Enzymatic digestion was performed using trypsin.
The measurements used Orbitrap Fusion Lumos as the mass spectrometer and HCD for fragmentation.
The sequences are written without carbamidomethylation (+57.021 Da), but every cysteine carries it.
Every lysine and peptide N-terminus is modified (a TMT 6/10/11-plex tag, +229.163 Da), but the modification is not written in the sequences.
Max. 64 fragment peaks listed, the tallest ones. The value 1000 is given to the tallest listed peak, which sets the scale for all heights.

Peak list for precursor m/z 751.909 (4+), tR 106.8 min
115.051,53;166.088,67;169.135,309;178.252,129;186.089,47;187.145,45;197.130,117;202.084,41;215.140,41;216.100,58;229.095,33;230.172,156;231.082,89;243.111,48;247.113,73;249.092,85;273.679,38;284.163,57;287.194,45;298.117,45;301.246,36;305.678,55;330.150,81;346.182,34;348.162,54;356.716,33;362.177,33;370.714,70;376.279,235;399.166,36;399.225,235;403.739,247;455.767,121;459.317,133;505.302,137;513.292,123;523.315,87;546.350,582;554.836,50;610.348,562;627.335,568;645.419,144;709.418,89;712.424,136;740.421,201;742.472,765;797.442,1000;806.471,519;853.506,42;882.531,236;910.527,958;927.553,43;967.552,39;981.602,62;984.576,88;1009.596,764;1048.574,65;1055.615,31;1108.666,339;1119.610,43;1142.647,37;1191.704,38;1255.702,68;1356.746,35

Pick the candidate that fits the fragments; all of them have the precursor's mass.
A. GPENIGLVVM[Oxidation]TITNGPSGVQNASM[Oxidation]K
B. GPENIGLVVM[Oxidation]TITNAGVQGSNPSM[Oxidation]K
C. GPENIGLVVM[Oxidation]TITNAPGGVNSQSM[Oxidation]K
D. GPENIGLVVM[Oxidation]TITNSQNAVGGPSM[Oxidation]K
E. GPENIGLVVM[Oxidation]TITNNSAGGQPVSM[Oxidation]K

The answer is E, GPENIGLVVM[Oxidation]TITNNSAGGQPVSM[Oxidation]K. Ion matches (b and y): 14 for A, 14 for B, 14 for C, 14 for D and 19 for E.

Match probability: 0.99
Explained peaks: 797.442 [b6], 910.527 [b7], 742.472 [y5-CH4SO], 1009.596 [b8], 546.350 [y3-CH4SO], 627.335 [b4], 610.348 [y3], 806.471 [y5], 1108.666 [b9], 169.135 [int(PV-CO)], 403.739 [y5²⁺], 882.531 [a7], 376.279 [y1], 740.421 [b5], 230.172 [tag ion], 645.419 [y4-CH4SO], 505.302 [y2-H2O], 712.424 [a5], 459.317 [y2-CH4SO], 513.292 [b3], 197.130 [int(PV)], 709.418 [y4], 231.082 [int(M[Oxidation]T-H2O)], 984.576 [y8-CH4SO], 523.315 [y2], 249.092 [int(M[Oxidation]T)], 330.150 [int(VM[Oxidation]T-H2O)], 247.113 [int(VM[Oxidation])], 1255.702 [b10], 1048.574 [y8], 981.602 [a8], 216.100 [int(TN)], 284.163 [int(PVS)], 305.678 [y3²⁺], 348.162 [int(VM[Oxidation]T)], 115.051 [int(GG)], 243.111 [int(GGQ)], 186.089 [int(GQ)], 187.145 [int(TI-CO)], 287.194 [b1], 927.553 [y7-CH4SO], 1119.610 [y9], 215.140 [int(TI)], 202.084 [int(NS)], 1191.704 [b10-CH4SO], 273.679 [y3-CH4SO²⁺], 1142.647 [y10-CH4SO], 1356.746 [b11], 346.182 [int(VVM[Oxidation])], 362.177 [int(M[Oxidation]TI)], 229.095 [int(NN)], 1055.615 [y9-CH4SO]